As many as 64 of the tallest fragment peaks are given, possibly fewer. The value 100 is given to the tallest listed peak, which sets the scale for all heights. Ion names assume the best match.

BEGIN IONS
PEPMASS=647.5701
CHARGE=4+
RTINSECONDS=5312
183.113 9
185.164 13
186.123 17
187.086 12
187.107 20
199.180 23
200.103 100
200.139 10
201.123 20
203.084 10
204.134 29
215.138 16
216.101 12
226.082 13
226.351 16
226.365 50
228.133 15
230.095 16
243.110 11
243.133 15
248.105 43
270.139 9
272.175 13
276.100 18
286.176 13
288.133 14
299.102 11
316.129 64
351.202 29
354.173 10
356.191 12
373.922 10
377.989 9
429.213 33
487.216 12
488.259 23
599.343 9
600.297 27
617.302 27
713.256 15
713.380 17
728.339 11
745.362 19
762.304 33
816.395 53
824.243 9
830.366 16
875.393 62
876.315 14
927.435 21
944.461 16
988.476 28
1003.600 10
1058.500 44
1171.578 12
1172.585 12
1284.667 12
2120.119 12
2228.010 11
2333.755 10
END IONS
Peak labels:
- y2-H2O, 186.123
- y2-NH3, 187.107
- internal QA, 200.103
- internal LN-CO, 200.139
- y2, 204.134
- internal EL-CO, 215.138
- internal LN, 228.133
- internal NQ, 243.110
- internal EL, 243.133
- a2, 248.105
- b2, 276.100
- internal WE-CO, 288.133
- internal WE, 316.129
- y3, 351.202
- internal LNQ, 356.191
- internal IWE, 429.213
- y4, 488.259
- y5, 617.302
- y6-NH3, 728.339
- y6, 745.362
- b7, 762.304
- y7, 816.395
- b8, 875.393
- y8-NH3, 927.435
- y8, 944.461
- b9, 988.476
- y9, 1058.500
- y10, 1171.578
- y10 13C, 1172.585
- y11, 1284.667
Proposed peptide: (+57.02)-SMGGKEDLIWELLNQAQEHFGK (prob. 55%) or SM(+57.02)GGKEDLIWELLNQAQEHFGK (prob. 10%)
The doubt is over which residue is modified.
Precursor neutral mass: 2586.251 Da

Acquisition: The analysed material came from Homo sapiens. Cleaved with trypsin. These are HCD spectra.